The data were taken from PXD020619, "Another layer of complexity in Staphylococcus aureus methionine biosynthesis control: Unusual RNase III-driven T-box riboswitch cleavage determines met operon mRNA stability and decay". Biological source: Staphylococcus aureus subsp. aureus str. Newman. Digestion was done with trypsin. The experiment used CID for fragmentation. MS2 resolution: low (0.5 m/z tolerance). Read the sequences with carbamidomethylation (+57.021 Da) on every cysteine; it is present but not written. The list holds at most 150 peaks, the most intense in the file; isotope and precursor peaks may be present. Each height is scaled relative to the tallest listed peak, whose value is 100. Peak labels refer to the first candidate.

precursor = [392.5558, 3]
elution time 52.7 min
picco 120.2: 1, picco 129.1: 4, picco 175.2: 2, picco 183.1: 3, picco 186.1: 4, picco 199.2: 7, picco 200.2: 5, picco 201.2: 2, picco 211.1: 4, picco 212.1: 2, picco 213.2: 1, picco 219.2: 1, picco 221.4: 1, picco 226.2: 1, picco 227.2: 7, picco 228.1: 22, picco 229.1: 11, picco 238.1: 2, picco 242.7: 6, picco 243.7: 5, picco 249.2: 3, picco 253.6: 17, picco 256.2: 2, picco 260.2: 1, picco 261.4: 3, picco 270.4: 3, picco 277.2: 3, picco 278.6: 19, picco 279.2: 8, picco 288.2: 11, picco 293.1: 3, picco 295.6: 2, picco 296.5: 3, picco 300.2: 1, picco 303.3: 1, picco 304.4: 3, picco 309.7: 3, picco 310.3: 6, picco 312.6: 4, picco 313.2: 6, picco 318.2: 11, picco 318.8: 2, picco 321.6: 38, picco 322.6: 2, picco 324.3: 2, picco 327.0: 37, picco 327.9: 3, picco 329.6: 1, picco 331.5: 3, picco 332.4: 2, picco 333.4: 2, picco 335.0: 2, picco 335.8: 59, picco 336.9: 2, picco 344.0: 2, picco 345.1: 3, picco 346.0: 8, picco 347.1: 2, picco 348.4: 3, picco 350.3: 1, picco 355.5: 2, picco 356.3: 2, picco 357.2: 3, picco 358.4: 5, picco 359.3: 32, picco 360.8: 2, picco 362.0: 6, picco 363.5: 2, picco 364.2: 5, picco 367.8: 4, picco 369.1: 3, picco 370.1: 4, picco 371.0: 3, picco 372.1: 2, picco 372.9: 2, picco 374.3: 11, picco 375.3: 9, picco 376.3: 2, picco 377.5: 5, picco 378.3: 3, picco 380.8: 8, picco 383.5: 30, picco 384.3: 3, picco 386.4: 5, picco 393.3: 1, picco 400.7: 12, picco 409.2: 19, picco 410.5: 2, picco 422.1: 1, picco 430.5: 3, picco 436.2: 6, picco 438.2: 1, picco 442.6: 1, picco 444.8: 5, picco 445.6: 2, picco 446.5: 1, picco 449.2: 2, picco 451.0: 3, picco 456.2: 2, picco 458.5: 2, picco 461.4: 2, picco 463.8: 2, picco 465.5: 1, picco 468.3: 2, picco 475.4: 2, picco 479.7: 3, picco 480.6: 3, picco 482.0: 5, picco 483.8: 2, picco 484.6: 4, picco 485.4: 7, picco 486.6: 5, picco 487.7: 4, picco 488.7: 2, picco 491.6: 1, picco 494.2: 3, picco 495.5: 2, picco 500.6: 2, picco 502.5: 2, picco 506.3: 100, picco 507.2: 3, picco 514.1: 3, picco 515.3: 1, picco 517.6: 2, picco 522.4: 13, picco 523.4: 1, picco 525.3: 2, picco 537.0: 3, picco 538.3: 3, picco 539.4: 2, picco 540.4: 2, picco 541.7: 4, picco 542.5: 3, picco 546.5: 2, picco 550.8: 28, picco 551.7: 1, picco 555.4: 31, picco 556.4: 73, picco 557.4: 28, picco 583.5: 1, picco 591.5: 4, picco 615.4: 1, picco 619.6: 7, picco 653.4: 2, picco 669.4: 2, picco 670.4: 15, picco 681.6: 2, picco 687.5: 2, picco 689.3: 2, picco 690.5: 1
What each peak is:
288.2  y2
359.3  y3
506.3  y4
253.6  y4(2+)
186.1  b2
670.4  b6
335.8  b6(2+)
409.2  b7(2+)
550.8  y9-H2O(2+)
400.7  b7-NH3(2+) or b7-H2O(2+)
507.2  y4 13C
Ranking:
  GKQNELFAIR (confident)
Precursor error: -0.2 ppm | Explained intensity: 30% | Source protein: Uncharacterized protein (NWMN_0141, A0A0H3KA49) | Protein positions: 8-17 | Neutral mass: 1174.646 Da